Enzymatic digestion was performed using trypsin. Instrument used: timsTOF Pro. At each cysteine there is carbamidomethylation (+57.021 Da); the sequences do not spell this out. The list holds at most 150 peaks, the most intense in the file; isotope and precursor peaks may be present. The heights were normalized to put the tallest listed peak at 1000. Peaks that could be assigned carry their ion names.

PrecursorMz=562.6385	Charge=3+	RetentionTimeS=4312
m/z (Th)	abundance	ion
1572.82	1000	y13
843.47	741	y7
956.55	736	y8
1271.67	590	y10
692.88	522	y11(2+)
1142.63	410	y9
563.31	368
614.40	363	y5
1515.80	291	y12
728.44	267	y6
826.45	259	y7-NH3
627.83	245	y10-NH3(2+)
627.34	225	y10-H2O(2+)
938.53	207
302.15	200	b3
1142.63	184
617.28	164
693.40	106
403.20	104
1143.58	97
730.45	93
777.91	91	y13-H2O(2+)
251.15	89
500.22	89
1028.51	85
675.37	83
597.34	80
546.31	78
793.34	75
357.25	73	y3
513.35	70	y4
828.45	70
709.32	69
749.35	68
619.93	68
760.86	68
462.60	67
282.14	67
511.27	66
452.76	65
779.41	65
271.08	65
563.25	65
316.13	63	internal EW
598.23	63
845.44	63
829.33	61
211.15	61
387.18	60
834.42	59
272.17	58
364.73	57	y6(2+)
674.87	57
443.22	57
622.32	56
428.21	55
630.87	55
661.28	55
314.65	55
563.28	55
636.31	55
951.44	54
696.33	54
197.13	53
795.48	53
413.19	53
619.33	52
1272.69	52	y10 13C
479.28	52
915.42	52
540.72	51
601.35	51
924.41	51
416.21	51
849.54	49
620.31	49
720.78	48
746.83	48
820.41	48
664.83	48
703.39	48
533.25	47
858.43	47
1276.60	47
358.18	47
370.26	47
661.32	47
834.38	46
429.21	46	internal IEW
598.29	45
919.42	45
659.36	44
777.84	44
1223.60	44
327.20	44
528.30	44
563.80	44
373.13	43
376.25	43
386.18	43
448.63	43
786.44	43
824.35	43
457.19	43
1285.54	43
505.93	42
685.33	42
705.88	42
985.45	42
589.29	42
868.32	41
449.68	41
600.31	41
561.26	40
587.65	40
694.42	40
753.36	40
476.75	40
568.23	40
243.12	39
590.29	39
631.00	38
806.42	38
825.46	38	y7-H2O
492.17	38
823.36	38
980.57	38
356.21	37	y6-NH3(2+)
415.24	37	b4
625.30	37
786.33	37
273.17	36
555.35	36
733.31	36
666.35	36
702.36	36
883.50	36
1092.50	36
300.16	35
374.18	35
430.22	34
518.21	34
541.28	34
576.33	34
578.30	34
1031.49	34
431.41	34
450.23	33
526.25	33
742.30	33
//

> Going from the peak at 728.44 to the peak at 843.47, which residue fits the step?
The spacing of 115.03 matches aspartate (D), whose residue mass is 115.03.

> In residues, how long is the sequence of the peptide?
It contains 14 residues.

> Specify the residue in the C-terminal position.
K, that is, lysine.

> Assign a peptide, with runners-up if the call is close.
LGMIEWLDNTRPLK
Estimated confidence: confident

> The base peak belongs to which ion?
It is y13 at m/z 1572.82: the last 13 residues (GMIEWLDNTRPLK), charge 1+.

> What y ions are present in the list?
y3, y4, y5, y6, y7, y8, y9, y10, y11, y12 and y13.